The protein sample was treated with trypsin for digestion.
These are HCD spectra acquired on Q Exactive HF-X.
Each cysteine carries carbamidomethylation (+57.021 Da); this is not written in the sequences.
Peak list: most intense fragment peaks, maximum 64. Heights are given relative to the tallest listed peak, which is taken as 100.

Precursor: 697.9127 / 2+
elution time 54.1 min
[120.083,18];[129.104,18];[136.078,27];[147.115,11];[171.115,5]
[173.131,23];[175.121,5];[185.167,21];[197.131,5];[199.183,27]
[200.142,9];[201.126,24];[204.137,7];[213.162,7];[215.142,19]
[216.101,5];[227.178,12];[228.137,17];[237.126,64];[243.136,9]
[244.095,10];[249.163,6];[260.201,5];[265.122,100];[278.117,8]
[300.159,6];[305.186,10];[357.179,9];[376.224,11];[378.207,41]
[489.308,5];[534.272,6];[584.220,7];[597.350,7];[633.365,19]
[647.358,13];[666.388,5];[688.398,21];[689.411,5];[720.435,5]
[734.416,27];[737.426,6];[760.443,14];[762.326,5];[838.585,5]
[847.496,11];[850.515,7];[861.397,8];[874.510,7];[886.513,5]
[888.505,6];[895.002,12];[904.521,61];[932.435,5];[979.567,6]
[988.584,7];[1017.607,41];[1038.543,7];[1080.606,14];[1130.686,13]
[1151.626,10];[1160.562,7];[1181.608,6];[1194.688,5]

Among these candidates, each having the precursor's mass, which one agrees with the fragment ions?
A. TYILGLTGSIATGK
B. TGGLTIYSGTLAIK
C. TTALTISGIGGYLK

Which one? A, TYILGLTGSIATGK.

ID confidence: fairly confident, 90%
What each peak is:
y1: 147.115
y2: 204.137
y3: 305.186
y4: 376.224
y5: 489.308
y7: 633.365
y8: 734.416
y9: 847.496
y10: 904.521
y11: 1017.607
y12: 1130.686
b2: 265.122
b3: 378.207
y1-H2O: 129.104
y10-H2O: 886.513
a2: 237.126
LG internal: 171.115
SI-CO internal: 173.131
LT-H2O internal: 197.131
IL-CO internal: 199.183
SI internal: 201.126
LT internal: 215.142
IL internal: 227.178
immonium Y: 136.078